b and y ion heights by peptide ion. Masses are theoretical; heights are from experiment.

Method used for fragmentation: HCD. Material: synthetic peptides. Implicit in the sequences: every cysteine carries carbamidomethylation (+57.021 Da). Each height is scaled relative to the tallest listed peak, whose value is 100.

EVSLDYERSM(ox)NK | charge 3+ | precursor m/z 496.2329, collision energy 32
* (147.113, 6) [y1]
* (229.118, 7) [b2]
* (261.156, 6) [y2]
* (316.150, 10) [b3]
* (326.166, 2) [y5++]
* (390.687, 3) [y6++]
* (472.219, 34) [y7++]
* (495.223, 3) [y4]
* (529.732, 100) [y8++]
* (586.274, 31) [y9++]
* (629.790, 81) [y10++]
* (651.324, 4) [y5]
* (679.324, 2) [y11++]
* (780.367, 5) [y6]
* (943.430, 4) [y7]
* (1058.457, 10) [y8]

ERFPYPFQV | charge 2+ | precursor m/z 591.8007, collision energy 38
* (118.086, 6) [y1]
* (246.145, 6) [y2]
* (265.640, 4) [b4++]
* (286.151, 13) [b2]
* (395.698, 5) [b6++]
* (433.219, 23) [b3]
* (490.266, 3) [y4]
* (530.272, 6) [b4]
* (693.336, 100) [b5]
* (790.388, 4) [b6]
* (937.457, 17) [b7]
* (1065.515, 3) [b8]

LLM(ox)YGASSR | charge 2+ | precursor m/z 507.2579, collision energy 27
* (175.119, 2) [y1]
* (227.175, 34) [b2]
* (262.151, 2) [y2]
* (349.183, 9) [y3]
* (374.211, 27) [b3]
* (394.174, 54) [y7++]
* (420.220, 11) [y4]
* (450.716, 32) [y8++]
* (477.242, 59) [y5]
* (537.274, 2) [b4]
* (640.305, 100) [y6]
* (787.340, 91) [y7]
* (900.424, 8) [y8]